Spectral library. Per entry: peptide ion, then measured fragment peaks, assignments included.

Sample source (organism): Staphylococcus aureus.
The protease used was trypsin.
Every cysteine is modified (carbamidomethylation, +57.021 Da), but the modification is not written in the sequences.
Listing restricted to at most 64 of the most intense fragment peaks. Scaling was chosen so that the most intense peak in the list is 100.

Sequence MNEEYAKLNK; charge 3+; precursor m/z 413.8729
86.097	62% <imm(L/I)>,
87.056	9% <imm(N)>,
88.040	6%,
92.017	7%,
101.006	13%,
101.072	15%,
102.056	23% <imm(E)>,
103.022	12%,
104.053	100% <imm(M)>,
110.072	19%,
115.022	7%,
120.081	20%,
129.103	75% <y1-H2O>,
130.087	16% <y1-NH3>,
136.076	35% <imm(Y)>,
145.098	6%,
146.993	5%,
147.113	26% <y1>,
160.043	23%,
166.999	7%,
173.093	7%,
175.119	12%,
178.053	9%,
185.165	10%,
199.072	6%,
200.140	6% <AK internal>,
200.987	6%,
201.070	9%,
209.105	10%,
216.098	21% <NE-CO internal>,
218.151	7%,
221.031	5%,
222.134	6%,
226.083	7% <NE-H2O internal>,
226.119	20%,
244.093	22% <NE internal>,
244.130	5% <y2-NH3>,
250.057	6%,
261.156	15% <y2>,
286.151	5%,
297.154	8%,
301.129	10%,
303.179	14%,
339.083	6%,
368.721	7% <y6++>,
373.136	8% <NEE internal>,
374.240	18% <y3>,
392.200	6%,
405.201	7%,
424.238	7% <y7-H2O++>,
443.261	39%,
450.247	6%,
477.747	9%,
488.758	13% <y8-H2O++>,
498.265	5%,
502.339	11% <y4>,
502.756	7%,
546.273	10% <y9-NH3++>,
554.785	19% <y9++>,
573.373	16% <y5>,
736.435	24% <y6>,
816.423	6%,
817.421	11%,
865.477	14% <y7>
Conf.: near certain, 99%

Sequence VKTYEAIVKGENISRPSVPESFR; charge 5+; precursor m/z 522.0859
183.150	15%,
185.130	23%,
185.165	18%,
187.145	15%,
199.109	23%,
201.125	25%,
228.171	41% <b2>,
235.120	24%,
236.509	13%,
240.095	13%,
248.161	29%,
260.199	17%,
262.088	13%,
265.119	14%,
299.063	51%,
300.064	86%,
301.060	100%,
318.162	100% <y5++>,
322.189	13% <y2>,
377.186	13%,
377.667	13%,
409.217	84% <y3>,
417.035	17%,
418.035	63%,
433.594	14%,
443.768	14%,
490.309	22%,
505.103	21%,
516.294	14%,
516.628	22%,
520.257	19% <y4-H2O>,
538.265	87% <y4>,
549.804	17%,
568.303	25% <y15+++>,
581.306	36% <y10++>,
585.970	26%,
593.815	23%,
601.325	23% <y16+++>,
613.366	29%,
619.341	23%,
624.311	34%,
625.012	21% <b17+++>,
631.340	17%,
635.315	73% <y5>,
638.832	36%,
651.995	18%,
657.995	57%,
659.352	15%,
661.317	27%,
662.695	20% <y18+++>,
676.409	16%,
692.365	22% <b6>,
694.867	16% <y12++>,
711.304	19%,
787.902	58% <y14++>,
805.441	16% <b7>,
814.425	16%,
823.425	21%,
823.939	24%,
833.445	30%,
851.951	28% <y15++>,
901.476	15% <y16++>,
2272.429	18%,
2614.155	17%
Conf.: near certain, 99%